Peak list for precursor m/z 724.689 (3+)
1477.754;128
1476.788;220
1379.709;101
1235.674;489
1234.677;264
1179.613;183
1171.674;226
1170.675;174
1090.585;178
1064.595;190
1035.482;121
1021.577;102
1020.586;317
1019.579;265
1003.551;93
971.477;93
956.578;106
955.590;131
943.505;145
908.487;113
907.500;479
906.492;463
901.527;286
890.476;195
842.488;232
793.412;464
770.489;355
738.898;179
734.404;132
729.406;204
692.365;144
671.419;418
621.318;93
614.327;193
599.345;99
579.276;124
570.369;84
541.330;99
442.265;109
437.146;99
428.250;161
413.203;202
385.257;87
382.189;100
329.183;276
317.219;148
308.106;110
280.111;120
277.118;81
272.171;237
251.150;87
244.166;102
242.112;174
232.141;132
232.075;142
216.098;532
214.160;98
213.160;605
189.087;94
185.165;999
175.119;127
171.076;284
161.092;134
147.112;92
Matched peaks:
161.092,a2
171.076,b2-H2O
175.119,y1
189.087,b2
242.112,b3-H2O
272.171,y2
385.257,y3
413.203,int PSLD
437.146,int C[+57.0215]FE
442.265,y7-H2O²⁺
570.369,y4
671.419,y5
738.898,y12²⁺
770.489,y6
901.527,y7
1064.595,y8
1179.613,y9
1379.709,y11
1476.788,y12
Candidate: TSAC[+57.0215]FEPSLDYMVTK[+57.0215]IPR - strong
Monoisotopic mass: 2171.0391 Da | Matched intensity: 27% | Organism: Rattus norvegicus | Measured neutral mass: 2171.045 Da | Residues the ladder does not order: T1-S2, A3-E6, S8-L9

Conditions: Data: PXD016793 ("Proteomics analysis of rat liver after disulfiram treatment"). The specimen is from Rattus norvegicus. Enzyme used for proteolysis: trypsin. Mass spectrometer Q Exactive, fragmentation HCD.